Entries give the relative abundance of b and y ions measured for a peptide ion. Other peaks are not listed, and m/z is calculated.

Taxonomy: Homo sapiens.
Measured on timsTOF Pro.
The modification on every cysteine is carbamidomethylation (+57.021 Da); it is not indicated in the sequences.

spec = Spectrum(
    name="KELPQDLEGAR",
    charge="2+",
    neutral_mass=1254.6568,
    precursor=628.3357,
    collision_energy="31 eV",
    mz=np.array([371.229, 998.527, 885.442, 1081.552, 303.178, 711.367]),
    I=np.array([999, 563, 525, 500, 474, 423]),
    ann=["b3", "y9", "y8", "b10", "y3", "b6"]
)

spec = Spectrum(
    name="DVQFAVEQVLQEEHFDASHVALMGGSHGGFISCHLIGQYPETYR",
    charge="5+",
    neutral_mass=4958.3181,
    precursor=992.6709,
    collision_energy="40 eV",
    mz=np.array([343.161, 490.230, 1013.469, 561.267, 1016.505, 1126.553, 1155.045, 812.383, 1068.010, 665.325, 688.852, 1168.547, 789.378, 1326.128, 1444.192, 1234.068, 993.466, 660.335]),
    I=np.array([999, 822, 801, 708, 697, 687, 448, 416, 416, 406, 406, 395, 323, 239, 219, 208, 104, 94]),
    ann=["b3", "b4", "y8", "b5", "b9", "y9", "b20++", "y13++", "y18++", "y5", "y11++", "y21++", "b7", "y24++", "y26++", "y22++", "b17++", "b6"]
)

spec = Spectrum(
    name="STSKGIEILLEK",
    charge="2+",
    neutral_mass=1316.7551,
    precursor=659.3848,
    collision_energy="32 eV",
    mz=np.array([744.450, 389.239, 574.320, 929.530, 502.324, 703.362, 816.446, 615.408]),
    I=np.array([999, 801, 556, 405, 217, 189, 189, 104]),
    ann=["y6", "y3", "b6", "b9", "y4", "b7", "b8", "y5"]
)

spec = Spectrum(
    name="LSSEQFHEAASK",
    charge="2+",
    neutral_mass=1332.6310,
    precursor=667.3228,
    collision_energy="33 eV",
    mz=np.array([505.262, 829.384, 1133.522, 1220.554, 234.145, 789.389, 417.198, 1029.464, 1187.533, 545.257, 642.321, 305.182, 917.448, 376.219, 1046.490, 1100.501]),
    I=np.array([999, 872, 682, 666, 396, 396, 365, 349, 349, 333, 301, 206, 174, 159, 143, 143]),
    ann=["y5", "b7", "y10", "y11", "y2", "y7", "b4", "b9", "b11", "b5", "y6", "y3", "y8", "y4", "y9", "b10"]
)

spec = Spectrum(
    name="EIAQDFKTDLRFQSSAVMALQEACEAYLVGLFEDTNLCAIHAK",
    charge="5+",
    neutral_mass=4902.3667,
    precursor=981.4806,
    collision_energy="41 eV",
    mz=np.array([1018.020, 1687.847, 704.325, 636.306, 1082.541, 1070.031, 1034.512, 919.458, 243.134, 1126.573, 1198.075, 709.840, 844.427, 1162.556, 1418.686, 539.330, 1027.535, 1190.602, 794.893, 1262.596, 1470.697, 1588.779, 355.209, 1271.605, 968.992, 699.361, 982.501, 314.171, 1290.642, 1255.123, 1048.495, 1142.562, 1418.673]),
    I=np.array([999, 937, 924, 837, 812, 774, 737, 724, 674, 674, 662, 637, 637, 612, 599, 562, 512, 512, 500, 500, 500, 500, 450, 437, 425, 375, 350, 300, 275, 262, 250, 237, 112]),
    ann=["y18++", "y15", "b6", "y11++", "y19++", "b19++", "b18++", "b16++", "b2", "b20++", "y21++", "y12++", "y15++", "y20++", "y25++", "y5", "y9", "b21++", "y14++", "y22++", "b26++", "y14", "y3", "y11", "b17++", "y6", "y17++", "b3", "b23++", "b22++", "b9", "y10", "y12"]
)

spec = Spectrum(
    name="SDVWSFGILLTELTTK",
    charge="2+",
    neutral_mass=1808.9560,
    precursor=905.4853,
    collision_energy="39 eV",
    mz=np.array([692.383, 302.135, 488.214, 892.420, 722.314, 1088.656, 918.551, 1508.836, 591.335, 1322.757, 1118.588, 1461.762, 575.246, 1005.504]),
    I=np.array([999, 613, 603, 594, 524, 485, 346, 346, 287, 247, 218, 218, 198, 99]),
    ann=["y6", "b3", "b4", "b8", "b6", "y10", "y8", "y13", "y5", "y12", "b10", "b13", "b5", "b9"]
)

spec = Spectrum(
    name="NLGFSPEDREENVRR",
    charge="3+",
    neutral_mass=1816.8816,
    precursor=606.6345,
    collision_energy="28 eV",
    mz=np.array([852.427, 228.134, 767.374, 795.885, 650.324, 479.762, 544.331, 693.840, 519.256, 573.265, 673.374, 1274.565, 430.288]),
    I=np.array([999, 874, 718, 656, 645, 603, 593, 583, 562, 416, 291, 260, 229]),
    ann=["y14++", "b2", "y12++", "y13++", "y10++", "y7++", "y4", "y11++", "b5", "b10++", "y5", "b11", "y3"]
)

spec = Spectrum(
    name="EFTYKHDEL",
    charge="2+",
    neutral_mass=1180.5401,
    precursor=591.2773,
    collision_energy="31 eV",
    mz=np.array([905.436, 806.383, 669.324, 641.325, 804.389, 921.410, 513.230, 541.229, 1050.453]),
    I=np.array([999, 594, 544, 531, 480, 367, 303, 114, 114]),
    ann=["y7", "b6", "b5", "y5", "y6", "b7", "y4", "b4", "b8"]
)

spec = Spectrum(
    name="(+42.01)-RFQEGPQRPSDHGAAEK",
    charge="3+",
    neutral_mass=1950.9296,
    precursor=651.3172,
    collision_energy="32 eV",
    mz=np.array([727.337, 603.289, 276.155, 418.230, 475.251, 534.265, 613.307, 612.310, 347.193, 1225.607]),
    I=np.array([999, 970, 856, 828, 785, 728, 571, 557, 528, 371]),
    ann=["y7", "b4", "y2", "y4", "y5", "y10++", "b10++", "y6", "y3", "b10"]
)

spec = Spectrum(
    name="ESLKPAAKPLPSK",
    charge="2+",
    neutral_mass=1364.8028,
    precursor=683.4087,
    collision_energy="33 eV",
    mz=np.array([331.198, 1236.767, 541.334, 669.429, 1036.651, 555.314, 908.556, 1035.620, 825.483, 458.261, 444.282, 626.351]),
    I=np.array([999, 390, 349, 349, 333, 309, 300, 195, 179, 89, 81, 73]),
    ann=["y3", "y12", "y5", "y6", "y10", "b5", "y9", "b10", "b8", "b4", "y4", "b6"]
)

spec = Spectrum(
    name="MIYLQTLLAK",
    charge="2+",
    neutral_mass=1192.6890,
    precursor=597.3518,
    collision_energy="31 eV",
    mz=np.array([245.132, 786.508, 331.234, 949.572, 444.318, 545.366, 673.424, 408.195, 976.554]),
    I=np.array([999, 941, 724, 637, 304, 290, 275, 130, 130]),
    ann=["b2", "y7", "y3", "y8", "y4", "y5", "y6", "b3", "b8"]
)

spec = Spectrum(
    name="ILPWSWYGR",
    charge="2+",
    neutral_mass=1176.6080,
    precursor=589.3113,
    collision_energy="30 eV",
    mz=np.array([581.283, 951.447, 668.315, 854.394, 783.419]),
    I=np.array([999, 666, 651, 545, 348]),
    ann=["y4", "y7", "y5", "y6", "b6"]
)

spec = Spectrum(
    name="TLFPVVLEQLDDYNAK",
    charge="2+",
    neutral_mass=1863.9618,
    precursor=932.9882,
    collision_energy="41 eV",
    mz=np.array([610.283, 899.524, 459.260, 657.397, 362.207, 1095.495, 966.453, 1307.648, 332.193, 495.256, 838.394, 1027.582, 1503.769, 1208.579, 725.310, 1406.716, 558.329, 1533.784, 770.481, 1650.837]),
    I=np.array([999, 999, 865, 835, 805, 731, 716, 701, 656, 656, 656, 641, 626, 611, 492, 462, 432, 403, 328, 298]),
    ann=["y5", "b8", "b4", "b6", "b3", "y9", "y8", "y11", "y3", "y4", "y7", "b9", "y13", "y10", "y6", "y12", "b5", "b13", "b7", "y14"]
)

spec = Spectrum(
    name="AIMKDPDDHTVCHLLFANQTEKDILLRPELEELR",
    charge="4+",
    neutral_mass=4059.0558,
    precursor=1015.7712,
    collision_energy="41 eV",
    mz=np.array([1104.022, 886.398, 316.169, 1214.166, 690.914, 1383.603, 559.291, 1084.089, 1223.573, 771.371, 1419.253, 659.372]),
    I=np.array([999, 966, 770, 770, 655, 393, 360, 328, 328, 295, 180, 147]),
    ann=["b19++", "b8", "b3", "y20++", "y11++", "b12", "b5", "y18++", "b11", "b7", "y23++", "y5"]
)